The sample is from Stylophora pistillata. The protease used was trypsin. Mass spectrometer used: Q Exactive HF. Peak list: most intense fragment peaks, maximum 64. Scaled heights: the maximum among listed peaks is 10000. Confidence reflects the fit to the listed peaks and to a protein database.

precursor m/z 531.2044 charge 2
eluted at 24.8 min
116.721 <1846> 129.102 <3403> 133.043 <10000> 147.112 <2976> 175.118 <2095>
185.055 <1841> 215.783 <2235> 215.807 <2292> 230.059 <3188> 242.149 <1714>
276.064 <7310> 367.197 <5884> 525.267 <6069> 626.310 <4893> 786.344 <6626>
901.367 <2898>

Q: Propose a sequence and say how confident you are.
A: {"C(cam)DC(cam)TGTGYK": "99%"}

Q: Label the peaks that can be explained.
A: y1-H2O 129.102, a1 133.043, y1 147.112, b2 276.064, y3 367.197, y5 525.267, y6 626.310, y7 786.344, y8 901.367